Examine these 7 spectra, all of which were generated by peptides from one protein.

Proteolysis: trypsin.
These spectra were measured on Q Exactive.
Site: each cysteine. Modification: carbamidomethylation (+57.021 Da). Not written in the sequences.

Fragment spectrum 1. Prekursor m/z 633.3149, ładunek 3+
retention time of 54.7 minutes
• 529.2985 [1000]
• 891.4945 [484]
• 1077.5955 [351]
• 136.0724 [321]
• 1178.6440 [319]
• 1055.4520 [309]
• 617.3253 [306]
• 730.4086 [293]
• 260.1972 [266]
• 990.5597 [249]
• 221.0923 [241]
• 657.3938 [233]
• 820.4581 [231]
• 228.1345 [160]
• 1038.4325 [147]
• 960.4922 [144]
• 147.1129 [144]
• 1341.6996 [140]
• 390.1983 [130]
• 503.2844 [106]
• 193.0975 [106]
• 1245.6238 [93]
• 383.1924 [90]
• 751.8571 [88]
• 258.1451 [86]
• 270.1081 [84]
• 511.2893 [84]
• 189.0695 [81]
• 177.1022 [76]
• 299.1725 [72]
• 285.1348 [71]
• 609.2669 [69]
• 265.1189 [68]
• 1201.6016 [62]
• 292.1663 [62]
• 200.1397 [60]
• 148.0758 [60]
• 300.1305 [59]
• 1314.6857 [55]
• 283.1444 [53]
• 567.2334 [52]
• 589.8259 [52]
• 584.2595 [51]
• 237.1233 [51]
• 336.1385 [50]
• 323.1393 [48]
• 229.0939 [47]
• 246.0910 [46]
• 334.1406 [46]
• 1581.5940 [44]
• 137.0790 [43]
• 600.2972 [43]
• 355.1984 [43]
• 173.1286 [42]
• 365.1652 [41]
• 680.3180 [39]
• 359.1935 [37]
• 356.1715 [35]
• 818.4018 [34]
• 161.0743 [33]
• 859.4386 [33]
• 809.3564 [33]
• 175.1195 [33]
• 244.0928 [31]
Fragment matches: 147.1129 is y1 +K, 390.1983 is y3 +NE, 503.2844 is y4 +I, 617.3253 is y5 +N, 730.4086 is y6 +L, 1201.6016 is y11, 1314.6857 is y12 +I, 229.0939 is b2 +NN, 300.1305 is b3 +A, 584.2595 is b5 +FH, 1055.4520 is b10, 258.1451 is y2-H2O, 600.2972 is y5-NH3, 567.2334 is b5-NH3, 680.3180 is b6-NH3, 809.3564 is b7-NH3, 1038.4325 is b10-NH3, 244.0928 is int. EGG, 356.1715 is int. AFH
Sequences that fit: {"NNAFHIEGGDILNINEK": "strong"}
Likely also present: YGMGFYTSVAYKPGDLK (3+), giving 221.0923 is b2, 260.1972 is y2, 529.2985 is y5, 657.3938 is y6, 820.4581 is y7, 891.4945 is y8, 990.5597 is y9, 1077.5955 is y10, 1178.6440 is y11, 1341.6996 is y12

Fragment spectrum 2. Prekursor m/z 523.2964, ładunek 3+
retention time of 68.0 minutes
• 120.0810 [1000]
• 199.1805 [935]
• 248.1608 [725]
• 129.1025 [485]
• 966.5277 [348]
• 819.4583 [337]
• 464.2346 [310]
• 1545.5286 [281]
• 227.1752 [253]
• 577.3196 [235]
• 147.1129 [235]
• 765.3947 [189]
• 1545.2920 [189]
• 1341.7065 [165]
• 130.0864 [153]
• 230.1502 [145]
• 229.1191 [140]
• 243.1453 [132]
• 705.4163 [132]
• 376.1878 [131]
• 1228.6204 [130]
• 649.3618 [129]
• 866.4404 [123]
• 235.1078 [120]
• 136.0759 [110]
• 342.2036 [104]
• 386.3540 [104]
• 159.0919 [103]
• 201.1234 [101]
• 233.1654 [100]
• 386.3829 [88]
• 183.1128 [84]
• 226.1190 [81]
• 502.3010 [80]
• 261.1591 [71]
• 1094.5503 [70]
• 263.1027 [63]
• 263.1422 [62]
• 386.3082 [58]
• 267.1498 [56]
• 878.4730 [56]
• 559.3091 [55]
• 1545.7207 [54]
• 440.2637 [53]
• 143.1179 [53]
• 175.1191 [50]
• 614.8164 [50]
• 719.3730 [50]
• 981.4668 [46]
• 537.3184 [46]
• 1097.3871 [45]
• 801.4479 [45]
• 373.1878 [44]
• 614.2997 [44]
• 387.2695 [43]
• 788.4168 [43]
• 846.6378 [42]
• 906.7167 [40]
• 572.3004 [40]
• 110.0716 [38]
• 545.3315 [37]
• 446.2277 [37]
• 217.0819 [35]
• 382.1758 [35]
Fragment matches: 147.1129 is y1 +K, 248.1608 is y2 +T, 464.2346 is y4 +TD, 577.3196 is y5 +I, 705.4163 is y6 +K, 819.4583 is y7 +N, 966.5277 is y8 +F, 1228.6204 is y10 +DF, 614.8164 is y10^2+, 1341.7065 is y11 +L, 227.1752 is b2 +IL, 129.1025 is y1-H2O, 130.0864 is y1-NH3, 230.1502 is y2-H2O, 446.2277 is y4-H2O, 559.3091 is y5-H2O, 801.4479 is y7-H2O, 199.1805 is a2, 201.1234 is int. LD-CO, 217.0819 is int. TD, 229.1191 is int. LD, 235.1078 is int. DF-CO, 243.1453 is int. NK, 263.1027 is int. DF, 342.2036 is int. LLD, 376.1878 is int. LDF, 120.0810 is imm F
Sequences that fit: {"ILLDFFNKITDTK": "very strong"}

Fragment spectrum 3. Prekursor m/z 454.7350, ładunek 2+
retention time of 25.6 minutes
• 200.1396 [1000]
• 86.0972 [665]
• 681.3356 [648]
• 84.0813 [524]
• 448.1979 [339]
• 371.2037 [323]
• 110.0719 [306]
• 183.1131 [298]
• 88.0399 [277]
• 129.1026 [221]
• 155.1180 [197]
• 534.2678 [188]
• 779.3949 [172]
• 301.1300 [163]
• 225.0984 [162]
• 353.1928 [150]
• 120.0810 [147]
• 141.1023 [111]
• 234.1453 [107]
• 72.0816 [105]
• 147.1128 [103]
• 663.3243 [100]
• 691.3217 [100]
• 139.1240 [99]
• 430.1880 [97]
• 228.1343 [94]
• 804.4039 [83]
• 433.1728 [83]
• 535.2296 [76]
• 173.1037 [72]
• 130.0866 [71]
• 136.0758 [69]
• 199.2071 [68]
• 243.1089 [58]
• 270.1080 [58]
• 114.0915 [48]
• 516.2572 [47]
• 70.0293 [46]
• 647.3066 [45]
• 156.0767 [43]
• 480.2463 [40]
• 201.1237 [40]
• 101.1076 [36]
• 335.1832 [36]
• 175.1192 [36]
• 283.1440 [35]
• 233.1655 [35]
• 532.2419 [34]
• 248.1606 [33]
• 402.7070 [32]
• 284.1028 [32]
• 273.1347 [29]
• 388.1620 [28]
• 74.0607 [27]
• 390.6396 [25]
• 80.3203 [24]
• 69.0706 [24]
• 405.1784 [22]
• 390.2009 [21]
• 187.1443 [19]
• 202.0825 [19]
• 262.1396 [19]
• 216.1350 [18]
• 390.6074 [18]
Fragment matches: 147.1128 is y1 +K, 234.1453 is y2 +S, 371.2037 is y3 +H, 534.2678 is y4 +Y, 681.3356 is y5 +F, 228.1343 is b2 +NI, 129.1026 is y1-H2O, 130.0866 is y1-NH3, 216.1350 is y2-H2O, 353.1928 is y3-H2O, 516.2572 is y4-H2O, 663.3243 is y5-H2O, 200.1396 is a2, 225.0984 is int. HS, 273.1347 is int. YH-CO, 301.1300 is int. YH, 388.1620 is int. YHS, 448.1979 is int. FYH, 535.2296 is int. FYHS, 84.0813 is imm K-NH3, 86.0972 is imm L/I, 101.1076 is imm K, 110.0719 is imm H, 120.0810 is imm F, 136.0758 is imm Y
Sequences that fit: {"NIFYHSK": "very strong"}

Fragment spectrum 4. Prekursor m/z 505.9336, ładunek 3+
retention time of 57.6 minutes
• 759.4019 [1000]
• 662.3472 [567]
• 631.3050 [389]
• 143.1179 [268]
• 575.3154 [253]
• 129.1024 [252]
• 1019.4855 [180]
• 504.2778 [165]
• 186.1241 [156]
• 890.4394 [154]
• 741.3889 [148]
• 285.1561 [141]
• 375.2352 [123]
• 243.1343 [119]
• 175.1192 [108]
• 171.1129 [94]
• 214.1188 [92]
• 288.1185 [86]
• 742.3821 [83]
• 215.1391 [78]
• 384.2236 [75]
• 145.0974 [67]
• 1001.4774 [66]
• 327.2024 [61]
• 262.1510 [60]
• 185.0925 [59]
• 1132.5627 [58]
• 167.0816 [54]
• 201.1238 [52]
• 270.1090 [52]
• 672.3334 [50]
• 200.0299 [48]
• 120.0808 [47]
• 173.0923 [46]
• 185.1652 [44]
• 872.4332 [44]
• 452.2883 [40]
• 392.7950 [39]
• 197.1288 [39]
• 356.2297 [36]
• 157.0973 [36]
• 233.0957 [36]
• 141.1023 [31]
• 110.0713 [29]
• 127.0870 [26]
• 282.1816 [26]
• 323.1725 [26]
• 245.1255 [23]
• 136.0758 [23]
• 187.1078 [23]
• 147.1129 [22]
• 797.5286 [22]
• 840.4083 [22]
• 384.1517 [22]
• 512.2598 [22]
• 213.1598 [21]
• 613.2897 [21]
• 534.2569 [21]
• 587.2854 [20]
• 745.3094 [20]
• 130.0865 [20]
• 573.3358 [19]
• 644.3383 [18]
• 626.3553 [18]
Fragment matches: 175.1192 is y1 +R, 262.1510 is y2 +S, 375.2352 is y3 +L, 504.2778 is y4 +E, 575.3154 is y5 +A, 662.3472 is y6 +S, 759.4019 is y7 +P, 890.4394 is y8 +M, 1019.4855 is y9 +E, 1132.5627 is y10 +I, 171.1129 is b2 +GL, 285.1561 is b3 +N, 384.2236 is b4 +V, 626.3553 is b6 +IE, 245.1255 is y2-NH3, 644.3383 is y6-H2O, 741.3889 is y7-H2O, 872.4332 is y8-H2O, 1001.4774 is y9-H2O, 143.1179 is a2, 356.2297 is a4, 157.0973 is int. PS-CO, 167.0816 is int. PS-H2O, 185.0925 is int. PS, 185.1652 is int. VI-CO, 186.1241 is int. NV-CO, 201.1238 is int. LS, 213.1598 is int. VI, 214.1188 is int. NV, 215.1391 is int. IE-CO, 243.1343 is int. IE, 270.1090 is int. SAE-H2O, 288.1185 is int. SAE, 327.2024 is int. LNV
Sequences that fit: {"GLNVIEMPSAELSR": "very strong"}

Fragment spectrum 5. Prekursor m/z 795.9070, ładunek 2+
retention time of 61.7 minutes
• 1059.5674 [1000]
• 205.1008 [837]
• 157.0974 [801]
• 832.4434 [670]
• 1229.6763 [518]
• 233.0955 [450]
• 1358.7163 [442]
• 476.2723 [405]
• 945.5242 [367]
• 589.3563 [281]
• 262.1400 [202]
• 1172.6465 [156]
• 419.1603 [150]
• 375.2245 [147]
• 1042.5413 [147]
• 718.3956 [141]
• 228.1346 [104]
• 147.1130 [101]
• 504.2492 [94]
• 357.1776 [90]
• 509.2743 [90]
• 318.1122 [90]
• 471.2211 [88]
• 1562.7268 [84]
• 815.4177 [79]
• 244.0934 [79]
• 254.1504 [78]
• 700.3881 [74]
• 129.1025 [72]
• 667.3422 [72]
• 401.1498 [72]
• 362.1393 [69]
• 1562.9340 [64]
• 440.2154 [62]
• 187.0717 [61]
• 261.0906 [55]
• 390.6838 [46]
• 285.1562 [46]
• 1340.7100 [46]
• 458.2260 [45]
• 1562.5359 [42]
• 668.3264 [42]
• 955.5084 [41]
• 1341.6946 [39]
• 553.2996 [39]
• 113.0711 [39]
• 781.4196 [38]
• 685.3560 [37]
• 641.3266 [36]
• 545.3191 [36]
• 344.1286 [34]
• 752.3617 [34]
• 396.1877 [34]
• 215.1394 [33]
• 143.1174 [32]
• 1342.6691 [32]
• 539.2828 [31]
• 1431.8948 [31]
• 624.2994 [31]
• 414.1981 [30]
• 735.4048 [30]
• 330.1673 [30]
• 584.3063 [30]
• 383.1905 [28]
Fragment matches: 147.1130 is y1 +K, 262.1400 is y2 +D, 375.2245 is y3 +L, 476.2723 is y4 +T, 589.3563 is y5 +L, 718.3956 is y6 +E, 832.4434 is y7 +N, 945.5242 is y8 +L, 1059.5674 is y9 +N, 1172.6465 is y10 +I, 1229.6763 is y11 +G, 1358.7163 is y12 +E, 233.0955 is b2 +TM, 362.1393 is b3 +E, 419.1603 is b4 +G, 129.1025 is y1-H2O, 700.3881 is y6-H2O, 815.4177 is y7-NH3, 1042.5413 is y9-NH3, 1340.7100 is y12-H2O, 1341.6946 is y12-NH3, 344.1286 is b3-H2O, 401.1498 is b4-H2O, 205.1008 is a2, 187.0717 is int. EG, 215.1394 is int. LT, 228.1346 is int. IN, 244.0934 is int. NE, 261.0906 is int. ME, 285.1562 is int. GIN, 318.1122 is int. MEG, 330.1673 is int. TLD, 357.1776 is int. LNE, 414.1981 is int. EGIN, 458.2260 is int. NELT, 471.2211 is int. NLNE
Sequences that fit: {"TMEGINLNELTLDK": "very strong"}

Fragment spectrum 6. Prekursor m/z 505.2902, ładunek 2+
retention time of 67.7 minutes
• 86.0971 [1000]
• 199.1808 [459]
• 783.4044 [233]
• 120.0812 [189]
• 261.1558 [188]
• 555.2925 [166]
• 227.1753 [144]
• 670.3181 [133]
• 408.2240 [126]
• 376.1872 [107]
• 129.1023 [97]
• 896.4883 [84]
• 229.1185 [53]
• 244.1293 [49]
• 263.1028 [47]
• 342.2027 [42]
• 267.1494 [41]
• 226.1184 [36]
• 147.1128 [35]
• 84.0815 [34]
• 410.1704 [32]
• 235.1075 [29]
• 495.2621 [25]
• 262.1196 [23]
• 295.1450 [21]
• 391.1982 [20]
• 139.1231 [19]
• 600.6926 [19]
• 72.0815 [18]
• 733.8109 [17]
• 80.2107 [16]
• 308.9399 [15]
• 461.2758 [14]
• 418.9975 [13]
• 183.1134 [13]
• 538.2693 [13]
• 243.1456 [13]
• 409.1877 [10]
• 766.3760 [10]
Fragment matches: 147.1128 is y1 +K, 261.1558 is y2 +N, 408.2240 is y3 +F, 555.2925 is y4 +F, 670.3181 is y5 +D, 783.4044 is y6 +L, 896.4883 is y7 +L, 227.1753 is b2 +IL, 129.1023 is y1-H2O, 243.1456 is y2-H2O, 244.1293 is y2-NH3, 391.1982 is y3-NH3, 538.2693 is y4-NH3, 766.3760 is y6-NH3, 199.1808 is a2, 229.1185 is int. LD, 235.1075 is int. DF-CO, 262.1196 is int. FN, 263.1028 is int. DF, 267.1494 is int. FF-CO, 295.1450 is int. FF, 342.2027 is int. LLD, 376.1872 is int. LDF, 409.1877 is int. FFN, 410.1704 is int. DFF, 84.0815 is imm K-NH3, 86.0971 is imm L/I, 120.0812 is imm F
Sequences that fit: {"ILLDFFNK": "very strong"}

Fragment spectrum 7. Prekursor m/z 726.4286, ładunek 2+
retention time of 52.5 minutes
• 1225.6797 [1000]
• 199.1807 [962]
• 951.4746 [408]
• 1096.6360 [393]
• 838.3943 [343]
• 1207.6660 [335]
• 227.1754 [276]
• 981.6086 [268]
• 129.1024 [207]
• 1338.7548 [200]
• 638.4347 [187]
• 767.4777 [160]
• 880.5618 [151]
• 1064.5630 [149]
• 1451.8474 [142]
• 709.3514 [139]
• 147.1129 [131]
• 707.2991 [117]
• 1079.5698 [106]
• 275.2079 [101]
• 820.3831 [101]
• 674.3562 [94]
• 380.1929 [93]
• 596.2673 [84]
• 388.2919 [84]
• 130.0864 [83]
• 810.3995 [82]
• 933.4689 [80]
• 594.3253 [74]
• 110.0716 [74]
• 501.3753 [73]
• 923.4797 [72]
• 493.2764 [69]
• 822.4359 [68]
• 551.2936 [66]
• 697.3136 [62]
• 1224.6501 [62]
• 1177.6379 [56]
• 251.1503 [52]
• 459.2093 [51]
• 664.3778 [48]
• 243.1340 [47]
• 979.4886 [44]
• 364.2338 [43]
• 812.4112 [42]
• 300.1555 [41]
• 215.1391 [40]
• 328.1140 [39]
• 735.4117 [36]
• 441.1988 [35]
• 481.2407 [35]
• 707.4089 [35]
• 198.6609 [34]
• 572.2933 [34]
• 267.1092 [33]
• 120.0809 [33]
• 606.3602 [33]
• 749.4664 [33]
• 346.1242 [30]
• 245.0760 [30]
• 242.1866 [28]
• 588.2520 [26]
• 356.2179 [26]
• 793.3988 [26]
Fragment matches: 147.1129 is y1 +K, 275.2079 is y2 +K, 388.2919 is y3 +L, 501.3753 is y4 +I, 638.4347 is y5 +H, 767.4777 is y6 +E, 880.5618 is y7 +L, 981.6086 is y8 +T, 1096.6360 is y9 +D, 1225.6797 is y10 +E, 1338.7548 is y11 +I, 227.1754 is b2 +LI, 356.2179 is b3 +E, 572.2933 is b5 +DT, 951.4746 is b8 +LEH, 1064.5630 is b9 +I, 1177.6379 is b10 +L, 129.1024 is y1-H2O, 130.0864 is y1-NH3, 749.4664 is y6-H2O, 1207.6660 is y10-H2O, 933.4689 is b8-H2O, 199.1807 is a2, 923.4797 is a8, 1451.8474 is precursor, 215.1391 is int. TL, 242.1866 is int. LK, 243.1340 is int. IE, 245.0760 is int. ED, 251.1503 is int. HI, 267.1092 is int. EH, 328.1140 is int. EDT-H2O, 346.1242 is int. EDT, 364.2338 is int. HIL, 380.1929 is int. LEH, 459.2093 is int. IEDT, 481.2407 is int. TLEH, 493.2764 is int. LEHI, 110.0716 is imm H
Sequences that fit: {"LIEDTLEHILKK": "very strong"}
Likely also present: VTNDSVAANEAEDEALFQTR (3+), giving 551.2936 is y4, 664.3778 is y5, 735.4117 is y6, 979.4886 is y8

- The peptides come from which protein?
  Arginine deiminase (arcA, A0AAE6IX00, Treponema phagedenis).

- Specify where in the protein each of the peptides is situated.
  ILLDFFNK (104-111), ILLDFFNKITDTK (104-116), TMEGINLNELTLDK (122-135), NNAFHIEGGDILNINEK (209-225), NIFYHSK (246-252), LIEDTLEHILKK (312-323), GLNVIEMPSAELSR (378-391).

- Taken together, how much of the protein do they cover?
  The peptides cover 77 of the 407 residues, i.e. 19%.